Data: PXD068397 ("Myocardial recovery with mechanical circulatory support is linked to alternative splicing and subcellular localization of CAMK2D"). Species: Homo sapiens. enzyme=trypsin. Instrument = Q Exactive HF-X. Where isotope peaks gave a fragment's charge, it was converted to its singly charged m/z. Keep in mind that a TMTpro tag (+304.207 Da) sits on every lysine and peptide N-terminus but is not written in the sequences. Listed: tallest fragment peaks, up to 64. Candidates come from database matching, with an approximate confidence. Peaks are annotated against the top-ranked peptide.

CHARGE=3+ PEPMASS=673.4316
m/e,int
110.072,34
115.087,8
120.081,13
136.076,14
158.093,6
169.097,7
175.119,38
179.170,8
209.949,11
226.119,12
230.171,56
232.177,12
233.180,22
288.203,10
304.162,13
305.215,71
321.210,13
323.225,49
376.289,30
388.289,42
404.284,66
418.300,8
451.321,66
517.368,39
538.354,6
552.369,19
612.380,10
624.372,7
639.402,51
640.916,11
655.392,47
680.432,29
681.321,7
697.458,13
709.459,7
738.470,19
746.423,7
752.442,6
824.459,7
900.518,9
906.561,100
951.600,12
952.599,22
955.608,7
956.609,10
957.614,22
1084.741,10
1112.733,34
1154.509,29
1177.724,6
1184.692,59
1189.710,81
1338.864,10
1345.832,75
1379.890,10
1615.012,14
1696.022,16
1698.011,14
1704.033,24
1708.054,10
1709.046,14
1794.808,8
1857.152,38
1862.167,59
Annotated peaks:
* 136.08 = immonium Y
* 305.22 = intact tag
* 376.29 = a1+
* 404.28 = b1+
* 451.32 = y1+
* 517.37 = b2+
* 552.37 = y2+
* 639.40 = y3+
* 640.92 = b6++
* 680.43 = b3+
* 709.46 = internal-LYK
* 738.47 = y4+
* 906.56 = y6+
* 1084.74 = a4+
* 1112.73 = b4+
* 1338.86 = y7+
* 1379.89 = b7+
* 1615.01 = y9+
Hits:
1. VLYKPAVSTK: very high, 99%
Modified residues: only the fixed ones | Calculated mass: 2017.2757 Da | Error: -1.4 ppm | Intensity explained: 38% | Backbone bonds with an ion: 8 of 9 | Protein: Titin (TTN, Q8WZ42) | Protein's organism: Homo sapiens | Termini: one end was not made by the enzyme